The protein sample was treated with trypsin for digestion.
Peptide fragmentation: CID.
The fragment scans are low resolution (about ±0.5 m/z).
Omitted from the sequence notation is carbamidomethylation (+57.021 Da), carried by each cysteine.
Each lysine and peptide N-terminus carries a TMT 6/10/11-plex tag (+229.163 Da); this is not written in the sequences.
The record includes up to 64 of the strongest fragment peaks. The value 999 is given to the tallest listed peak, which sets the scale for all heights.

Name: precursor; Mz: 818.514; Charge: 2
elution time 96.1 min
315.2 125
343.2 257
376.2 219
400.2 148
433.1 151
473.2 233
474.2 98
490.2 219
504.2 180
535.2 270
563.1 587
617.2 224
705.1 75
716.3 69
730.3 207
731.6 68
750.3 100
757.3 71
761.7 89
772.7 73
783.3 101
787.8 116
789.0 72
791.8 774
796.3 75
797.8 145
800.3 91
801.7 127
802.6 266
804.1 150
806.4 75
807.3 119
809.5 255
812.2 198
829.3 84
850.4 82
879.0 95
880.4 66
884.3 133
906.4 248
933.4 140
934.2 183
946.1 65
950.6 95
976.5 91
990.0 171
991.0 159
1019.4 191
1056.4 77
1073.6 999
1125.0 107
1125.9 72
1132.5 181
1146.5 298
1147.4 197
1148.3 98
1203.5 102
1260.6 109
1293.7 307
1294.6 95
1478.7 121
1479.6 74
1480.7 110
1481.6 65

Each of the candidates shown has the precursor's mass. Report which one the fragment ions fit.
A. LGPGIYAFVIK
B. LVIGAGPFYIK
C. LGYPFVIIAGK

It's C: LGYPFVIIAGK. b and y ions matched in the spectrum: 7 for A, 5 for B and 18 for C.

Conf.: 0.99
Matched peaks: y1 at 376.2, y2 at 433.1, y3 at 504.2, y4 at 617.2, y5 at 730.3, y6 at 829.3, y7 at 976.5, y8 at 1073.6, y10 at 1293.7, b1 at 343.2, b2 at 400.2, b3 at 563.1, b5 at 807.3, b6 at 906.4, b7 at 1019.4, b8 at 1132.5, b9 at 1203.5, b10 at 1260.6, y8-NH3 at 1056.4, a1 at 315.2, a3 at 535.2, parent-H2O++ at 809.5, y10 isotope at 1294.6